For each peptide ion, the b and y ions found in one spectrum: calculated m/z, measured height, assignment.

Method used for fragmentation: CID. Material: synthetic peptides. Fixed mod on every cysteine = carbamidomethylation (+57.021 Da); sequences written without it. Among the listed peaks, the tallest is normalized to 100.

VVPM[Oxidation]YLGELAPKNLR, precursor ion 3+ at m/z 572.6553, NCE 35
175.119 1 [y1],
199.144 3 [b2],
288.203 1 [y2],
296.197 1 [b3],
314.200 1 [y5(2+)],
349.719 1 [y6(2+)],
402.246 1 [y3],
406.261 1 [y7(2+)],
443.232 1 [b4],
470.782 1 [y8(2+)],
499.293 1 [y9(2+)],
530.341 1 [y4],
606.296 1 [b5],
627.394 1 [y5],
637.367 1 [y11(2+)],
657.860 1 [b12(2+)],
698.431 1 [y6],
710.884 1 [y12(2+)],
714.881 1 [b13(2+)],
719.380 1 [b6],
759.411 100 [y13(2+)],
776.401 1 [b7],
808.945 1 [y14(2+)],
905.444 1 [b8],
940.557 1 [y8],
997.579 1 [y9],
1018.528 1 [b9],
1089.565 1 [b10],
1110.663 1 [y10]

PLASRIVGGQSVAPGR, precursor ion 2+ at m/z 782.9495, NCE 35
232.140 1 [y2],
282.181 6 [b3],
329.193 40 [y3],
369.213 3 [b4],
386.209 3 [y8(2+)],
400.230 22 [y4],
426.259 2 [b9(2+)],
464.254 3 [y10(2+)],
490.288 7 [b10(2+)],
499.299 11 [y5],
520.796 3 [y11(2+)],
525.314 30 [b5],
533.804 5 [b11(2+)],
583.338 2 [b12(2+)],
586.331 19 [y6],
598.847 9 [y12(2+)],
638.398 10 [b6],
642.363 10 [y13(2+)],
667.383 7 [b14(2+)],
677.881 17 [y14(2+)],
695.894 7 [b15(2+)],
714.389 8 [y7],
734.423 15 [y15(2+)],
737.467 31 [b7],
771.411 29 [y8],
794.488 8 [b8],
828.432 71 [y9],
851.510 7 [b9],
927.501 68 [y10],
979.568 16 [b10],
1040.585 71 [y11],
1066.600 14 [b11],
1165.669 32 [b12],
1196.686 1 [y12],
1236.706 100 [b13],
1333.759 2 [b14],
1354.755 1 [y14],
1390.780 19 [b15],
1467.839 1 [y15]

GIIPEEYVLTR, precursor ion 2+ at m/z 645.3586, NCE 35
276.167 2 [y2],
284.197 14 [b3],
381.250 1 [b4],
389.251 2 [y3],
488.319 1 [y4],
503.764 100 [y8(2+)],
510.292 1 [b5],
560.306 21 [y9(2+)],
616.848 1 [y10(2+)],
639.335 1 [b6],
651.382 1 [y5],
780.425 1 [y6],
802.398 1 [b7],
901.467 2 [b8],
909.468 1 [y7],
1006.520 73 [y8],
1014.551 3 [b9],
1115.598 1 [b10],
1119.604 1 [y9]

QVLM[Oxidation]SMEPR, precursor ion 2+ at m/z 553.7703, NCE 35
175.119 9 [y1],
228.134 11 [b2],
272.172 100 [y2],
310.147 4 [y5(2+)],
341.218 14 [b3],
383.665 15 [y6(2+)],
401.214 38 [y3],
440.207 65 [y7(2+)],
488.254 11 [b4],
532.255 43 [y4],
575.286 2 [b5],
619.287 64 [y5],
706.326 5 [b6],
766.322 26 [y6],
835.369 26 [b7],
879.406 90 [y7],
932.422 4 [b8],
978.475 3 [y8]

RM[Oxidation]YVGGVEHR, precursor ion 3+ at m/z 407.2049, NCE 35
156.593 15 [y2(2+)],
175.119 14 [y1],
221.114 6 [y3(2+)],
234.107 4 [b3(2+)],
270.648 20 [y4(2+)],
283.641 7 [b4(2+)],
299.159 35 [y5(2+)],
304.144 15 [b2],
312.152 58 [b5(2+)],
312.178 58 [y2],
327.670 66 [y6(2+)],
340.663 10 [b6(2+)],
377.204 10 [y7(2+)],
390.197 11 [b7(2+)],
441.220 100 [y3],
454.718 2 [b8(2+)],
458.735 1 [y8(2+)],
467.207 55 [b3],
523.248 14 [b9(2+)],
532.253 8 [y9(2+)],
540.289 12 [y4],
566.276 31 [b4],
597.310 20 [y5],
623.297 19 [b5],
654.332 66 [y6],
680.318 52 [b6],
753.400 1 [y7],
779.387 10 [b7],
908.429 5 [b8],
916.464 1 [y8]

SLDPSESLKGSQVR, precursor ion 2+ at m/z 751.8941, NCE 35
274.187 1 [y2],
316.150 1 [b3],
394.243 1 [y7(2+)],
402.246 1 [y3],
413.203 1 [b4],
479.248 1 [b9(2+)],
489.278 1 [y4],
500.235 1 [b5],
502.280 1 [y9(2+)],
546.299 13 [y5],
594.323 100 [y11(2+)],
615.304 1 [b12(2+)],
629.278 2 [b6],
651.836 11 [y12(2+)],
664.838 1 [b13(2+)],
674.394 6 [y6],
708.378 2 [y13(2+)],
716.310 2 [b7],
787.478 3 [y7],
829.394 2 [b8],
874.510 6 [y8],
957.489 1 [b9],
1003.553 1 [y9],
1014.510 1 [b10],
1090.585 2 [y10],
1101.542 1 [b11],
1187.638 3 [y11],
1229.601 1 [b12],
1302.665 1 [y12],
1328.669 1 [b13]

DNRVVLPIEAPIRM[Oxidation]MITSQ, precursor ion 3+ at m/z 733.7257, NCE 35
230.077 1 [b2],
234.108 4 [y2],
243.127 1 [b4(2+)],
292.661 1 [b5(2+)],
335.156 5 [y3],
349.203 1 [b6(2+)],
386.178 1 [b3],
448.240 4 [y4],
454.272 2 [b8(2+)],
485.247 2 [b4],
498.254 3 [y8(2+)],
518.793 7 [b9(2+)],
546.781 12 [y9(2+)],
554.311 18 [b10(2+)],
579.281 2 [y5],
582.299 9 [y10(2+)],
584.315 6 [b5],
602.838 8 [b11(2+)],
646.820 10 [y11(2+)],
659.380 7 [b12(2+)],
697.399 16 [b6],
703.363 5 [y12(2+)],
726.316 1 [y6],
737.430 1 [b13(2+)],
751.889 14 [y13(2+)],
794.452 3 [b7],
810.948 2 [b14(2+)],
857.965 4 [y15(2+)],
876.468 27 [b15(2+)],
882.417 5 [y7],
907.499 4 [y16(2+)],
907.536 4 [b8],
933.010 39 [b16(2+)],
983.534 80 [b17(2+)],
985.550 6 [y17(2+)],
995.501 4 [y8],
1027.050 100 [b18(2+)],
1036.579 5 [b9],
1092.554 10 [y9],
1107.616 4 [b10],
1163.591 3 [y10],
1204.668 1 [b11],
1292.634 1 [y11],
1317.753 1 [b12],
1405.718 1 [y12],
1473.854 1 [b13],
1620.889 1 [b14]

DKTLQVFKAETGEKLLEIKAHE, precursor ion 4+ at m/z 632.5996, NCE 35
244.129 12 [b2],
280.492 1 [y7(3+)],
285.119 11 [y2],
293.663 1 [b5(2+)],
299.171 8 [y5(2+)],
318.187 1 [y8(3+)],
320.855 2 [b8(3+)],
343.198 4 [b6(2+)],
344.534 2 [b9(3+)],
345.177 7 [b3],
356.156 12 [y3],
363.693 2 [y6(2+)],
387.549 1 [b10(3+)],
416.732 2 [b7(2+)],
420.235 9 [y7(2+)],
421.231 3 [b11(3+)],
440.238 5 [b12(3+)],
456.589 5 [y12(3+)],
458.261 8 [b4],
476.777 13 [y8(2+)],
480.779 2 [b8(2+)],
483.252 2 [b13(3+)],
484.251 16 [y4],
499.603 4 [y13(3+)],
516.298 9 [b9(2+)],
523.282 18 [y14(3+)],
540.824 10 [y9(2+)],
563.645 13 [b15(3+)],
565.981 20 [y15(3+)],
580.819 14 [b10(2+)],
586.320 15 [b5],
597.336 42 [y5],
615.004 34 [y16(3+)],
633.856 1 [y11(2+)],
644.354 7 [b17(3+)],
659.854 3 [b12(2+)],
682.049 2 [b18(3+)],
684.380 61 [y12(2+)],
685.388 45 [b6],
690.713 25 [y18(3+)],
724.375 25 [b13(2+)],
724.747 25 [b19(3+)],
726.378 48 [y6],
728.407 30 [y19(3+)],
748.426 23 [b20(3+)],
748.901 23 [y13(2+)],
762.090 100 [y20(3+)],
784.420 81 [y14(2+)],
788.422 30 [b14(2+)],
794.113 47 [b21(3+)],
832.456 15 [b7],
839.462 44 [y7],
844.965 15 [b15(2+)],
848.467 30 [y15(2+)],
901.507 8 [b16(2+)],
922.002 23 [y16(2+)],
952.546 15 [y8],
960.551 7 [b8],
966.028 8 [b17(2+)],
971.536 18 [y17(2+)],
1022.570 6 [b18(2+)],
1031.588 2 [b9],
1035.565 6 [y18(2+)],
1080.641 2 [y9],
1086.617 2 [b19(2+)],
1092.107 2 [y19(2+)],
1142.631 1 [y20(2+)],
1160.631 1 [b10],
1190.665 1 [b21(2+)],
1206.678 5 [y21(2+)],
1209.684 1 [y10],
1261.679 1 [b11],
1266.705 1 [y11],
1318.700 1 [b12],
1367.753 1 [y12],
1447.743 1 [b13],
1567.833 1 [y14]

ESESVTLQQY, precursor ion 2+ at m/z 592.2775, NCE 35
182.081 21 [y1],
217.082 1 [b2],
310.140 38 [y2],
346.124 2 [b3],
433.157 2 [b4],
438.198 22 [y3],
532.225 43 [b5],
551.282 16 [y4],
633.273 11 [b6],
652.330 100 [y5],
746.357 15 [b7],
751.398 3 [y6],
838.430 19 [y7],
874.415 14 [b8],
967.473 3 [y8],
1002.474 13 [b9],
1054.505 2 [y9]

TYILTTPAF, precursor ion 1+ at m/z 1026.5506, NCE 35
334.176 9 [y3],
378.202 8 [b3],
435.224 14 [y4],
491.286 19 [b4],
536.271 13 [y5],
592.334 9 [b5],
649.356 15 [y6],
693.382 91 [b6],
762.440 29 [y7],
790.435 6 [b7],
861.472 100 [b8],
925.503 10 [y8]

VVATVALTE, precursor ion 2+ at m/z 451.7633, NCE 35
148.060 24 [y1],
199.144 16 [b2],
249.108 56 [y2],
270.181 4 [b3],
362.192 40 [y3],
371.229 17 [b4],
433.229 100 [y4],
470.297 58 [b5],
532.298 8 [y5],
541.334 37 [b6],
633.345 4 [y6],
654.419 47 [b7],
704.383 10 [y7],
755.466 31 [b8],
803.451 1 [y8]